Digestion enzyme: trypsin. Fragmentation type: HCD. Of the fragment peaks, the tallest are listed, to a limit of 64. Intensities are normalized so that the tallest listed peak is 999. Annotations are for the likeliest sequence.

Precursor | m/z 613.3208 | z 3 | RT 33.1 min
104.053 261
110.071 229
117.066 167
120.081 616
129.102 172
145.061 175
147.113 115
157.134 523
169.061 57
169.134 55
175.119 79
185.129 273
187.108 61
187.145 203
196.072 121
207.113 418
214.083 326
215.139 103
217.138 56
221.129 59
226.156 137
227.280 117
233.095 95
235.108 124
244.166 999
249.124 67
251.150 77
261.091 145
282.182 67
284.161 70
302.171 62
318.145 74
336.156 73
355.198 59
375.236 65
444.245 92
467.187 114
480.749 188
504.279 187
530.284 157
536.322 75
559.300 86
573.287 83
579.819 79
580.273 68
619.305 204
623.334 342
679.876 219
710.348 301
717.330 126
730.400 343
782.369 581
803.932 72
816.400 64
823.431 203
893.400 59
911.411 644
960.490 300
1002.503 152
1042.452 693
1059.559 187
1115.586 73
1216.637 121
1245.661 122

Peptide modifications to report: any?
None to report.

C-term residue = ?
That is lysine (K).

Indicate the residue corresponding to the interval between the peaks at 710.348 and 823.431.
The observed gap, 113.083, agrees with the residue mass of leucine or isoleucine (L/I), 113.084.

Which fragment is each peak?
147.11 is y1+ +K, 244.17 is y2+ +P, 187.11 is y3++ +E, 444.25 is y4+ +A, 573.29 is y5+ +E, 710.35 is y6+ +H, 823.43 is y7+ +L, 960.49 is y8+ +H, 480.75 is y8++, 1059.56 is y9+ +V, 530.28 is y9++, 579.82 is y10++ +V, 1245.66 is y11+ +S, 623.33 is y11++, 679.88 is y12++ +L, 730.40 is y13++ +T, 803.93 is y14++ +F, 145.06 is b2+ +GS, 129.10 is y1-H2O+, 226.16 is y2-H2O+, 355.20 is y3-H2O+, 214.08 is b3-H2O+, 117.07 is a2+, 187.15 is int. TL-CO, 207.11 is int. SF-CO, 215.14 is int. TL, 221.13 is int. FT-CO, 235.11 is int. SF, 249.12 is int. FT, 251.15 is int. HL, 284.16 is int. TLS-H2O, 302.17 is int. TLS, 318.15 is int. SFT-H2O, 336.16 is int. SFT, 467.19 is int. HEAE, 110.07 is immonium H, 120.08 is immonium F

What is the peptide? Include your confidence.
GSSFTLSVVHLHEAEPK (confidence 99%)
Likely also present: ALMEYDESLR (2+, m/z 613.79): 175.12 is y1+, 185.13 is b2+, 375.24 is y3+, 504.28 is y4+, 619.31 is y5+, 782.37 is y6+, 911.41 is y7+, 1042.45 is y8+